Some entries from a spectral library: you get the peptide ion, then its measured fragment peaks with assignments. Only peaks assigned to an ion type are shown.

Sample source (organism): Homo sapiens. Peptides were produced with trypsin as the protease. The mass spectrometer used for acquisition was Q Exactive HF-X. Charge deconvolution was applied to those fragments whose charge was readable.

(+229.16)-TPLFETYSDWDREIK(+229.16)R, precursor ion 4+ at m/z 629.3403
m/z 102.0548 intensité 151 = E immonium
m/z 120.0807 intensité 999 = F immonium
m/z 136.0757 intensité 195 = Y immonium
m/z 159.0916 intensité 238 = W immonium
m/z 175.1188 intensité 193 = y1
m/z 230.1700 intensité 416 = tag ion
m/z 331.2173 intensité 269 = b1
m/z 513.3601 intensité 73 = a3
m/z 541.3549 intensité 412 = b3
m/z 645.4608 intensité 52 = y3
m/z 688.4238 intensité 162 = b4
m/z 817.4660 intensité 112 = b5
m/z 930.6046 intensité 379 = y5
m/z 1214.6869 intensité 87 = y7-NH3
m/z 1231.7111 intensité 426 = y7
m/z 1416.7461 intensité 124 = y9-NH3
m/z 1433.7701 intensité 157 = y9
m/z 1579.8077 intensité 85 = y10-NH3
m/z 1596.8300 intensité 176 = y10
m/z 1680.8553 intensité 117 = y11-NH3
m/z 1697.8800 intensité 229 = y11
m/z 1808.9056 intensité 100 = y12-H2O
m/z 1826.9225 intensité 133 = y12
m/z 1973.9923 intensité 155 = y13
m/z 2184.1255 intensité 193 = y15
m/z 2340.2207 intensité 54 = b15
m/z 2514.3401 intensité 695 = prec
Conf.: 99%

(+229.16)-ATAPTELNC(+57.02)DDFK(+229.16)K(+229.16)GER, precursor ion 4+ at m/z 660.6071
m/z 102.0548 intensité 99 = E immonium
m/z 175.1189 intensité 145 = y1
m/z 181.0970 intensité 50 = y3(2+)
m/z 230.1700 intensité 211 = tag ion
m/z 301.2067 intensité 44 = b1
m/z 402.2548 intensité 109 = b2
m/z 445.2966 intensité 54 = a3
m/z 473.2923 intensité 381 = b3
m/z 653.3829 intensité 116 = b5-H2O
m/z 671.3929 intensité 105 = b5
m/z 772.4407 intensité 48 = a6
m/z 782.4234 intensité 75 = b6-H2O
m/z 800.4357 intensité 224 = b6
m/z 1222.7678 intensité 390 = y6
m/z 1319.7900 intensité 83 = y7-H2O
m/z 1337.7941 intensité 285 = y7
m/z 1452.8239 intensité 55 = y8
m/z 1595.8242 intensité 39 = y9-NH3
m/z 1612.8531 intensité 151 = y9
m/z 1709.8691 intensité 78 = y10-NH3
m/z 1726.8956 intensité 277 = y10
m/z 1839.9795 intensité 252 = y11
m/z 1969.0198 intensité 90 = y12
m/z 2070.0701 intensité 63 = y13
m/z 2167.1213 intensité 248 = y14
m/z 2238.1577 intensité 48 = y15
m/z 2639.4062 intensité 999 = prec
Conf.: 99%

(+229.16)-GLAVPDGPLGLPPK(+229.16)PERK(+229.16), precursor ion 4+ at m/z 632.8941
m/z 155.0815 intensité 105 = GP internal
m/z 183.1492 intensité 139 = PL-CO internal
m/z 185.0921 intensité 71 = PD-CO internal
m/z 211.1441 intensité 58 = PL internal
m/z 213.0869 intensité 166 = PD internal
m/z 230.1703 intensité 738 = tag ion
m/z 268.1656 intensité 125 = AVP internal
m/z 270.1085 intensité 240 = PDG internal
m/z 287.1925 intensité 98 = b1
m/z 372.2806 intensité 103 = a2
m/z 376.2756 intensité 401 = y1
m/z 400.2756 intensité 292 = b2
m/z 443.3179 intensité 132 = a3
m/z 471.3132 intensité 893 = b3
m/z 542.3868 intensité 159 = a4
m/z 570.3818 intensité 782 = b4
m/z 758.4731 intensité 85 = y4
m/z 782.4618 intensité 106 = b6
m/z 839.4830 intensité 271 = b7
m/z 1195.7574 intensité 105 = y6-NH3
m/z 1212.7853 intensité 217 = y6
m/z 1292.8105 intensité 243 = y7-NH3
m/z 1309.8365 intensité 999 = y7
m/z 1479.9435 intensité 119 = y9
m/z 1593.0262 intensité 57 = y10
Conf.: 99%